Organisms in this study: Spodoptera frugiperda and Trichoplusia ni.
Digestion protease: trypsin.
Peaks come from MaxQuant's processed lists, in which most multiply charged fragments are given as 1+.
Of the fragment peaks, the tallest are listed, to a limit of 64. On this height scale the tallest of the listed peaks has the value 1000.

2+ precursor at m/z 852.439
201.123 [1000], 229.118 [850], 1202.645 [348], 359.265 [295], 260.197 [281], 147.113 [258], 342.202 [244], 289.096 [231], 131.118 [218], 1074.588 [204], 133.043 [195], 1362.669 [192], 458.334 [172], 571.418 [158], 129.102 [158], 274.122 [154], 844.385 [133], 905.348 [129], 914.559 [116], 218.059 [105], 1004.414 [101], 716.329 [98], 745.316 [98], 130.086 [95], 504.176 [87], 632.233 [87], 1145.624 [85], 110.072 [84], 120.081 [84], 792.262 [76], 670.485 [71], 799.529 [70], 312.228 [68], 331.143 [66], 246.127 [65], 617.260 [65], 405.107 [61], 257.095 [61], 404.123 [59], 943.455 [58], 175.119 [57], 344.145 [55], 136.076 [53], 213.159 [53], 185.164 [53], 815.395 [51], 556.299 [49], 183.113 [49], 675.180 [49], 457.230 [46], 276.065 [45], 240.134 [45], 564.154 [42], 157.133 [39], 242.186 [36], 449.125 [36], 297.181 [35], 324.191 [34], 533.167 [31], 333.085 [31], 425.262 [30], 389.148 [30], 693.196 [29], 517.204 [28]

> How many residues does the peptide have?
15 residues in total.

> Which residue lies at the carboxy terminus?
Lysine (K).

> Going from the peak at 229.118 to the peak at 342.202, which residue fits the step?
A residue mass of 113.084, that of leucine or isoleucine (L/I), matches the observed gap of 113.084.

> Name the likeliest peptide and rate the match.
DILC(cam)GAC(cam)DEVLVVLK (0.99)

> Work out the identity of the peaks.
129.10 (y1-H2O), 130.09 (y1-NH3), 133.04 (immonium C(cam)), 147.11 (y1), 185.16 (int(VL-CO)), 201.12 (a2), 213.16 (int(VL)), 218.06 (int(C(cam)G)), 229.12 (b2), 242.19 (y2-H2O), 246.13 (int(LC(cam)-CO)), 260.20 (y2), 274.12 (int(LC(cam))), 276.07 (int(C(cam)D)), 289.10 (int(C(cam)GA)), 312.23 (int(VLV)), 324.19 (b3-H2O), 331.14 (int(LC(cam)G)), 342.20 (b3), 344.15 (int(DEV)), 359.27 (y3), 404.12 (int(GAC(cam)D)), 405.11 (int(C(cam)DE)), 449.13 (int(C(cam)GAC(cam))), 457.23 (int(DEVL)), 458.33 (y4), 504.18 (int(C(cam)DEV)), 571.42 (y5), 670.49 (y6), 799.53 (y7), 905.35 (b8), 914.56 (y8), 1074.59 (y9), 1145.62 (y10), 1202.65 (y11), 1362.67 (y12)

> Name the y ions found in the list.
y1, y2, y3, y4, y5, y6, y7, y8, y9, y10, y11 and y12.

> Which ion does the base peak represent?
The ion observed at m/z 201.123 is a2. It represents the first 2 residues (DI), charge 1+, minus CO.

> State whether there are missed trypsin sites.
It has none.

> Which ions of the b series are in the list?
b2, b3 and b8.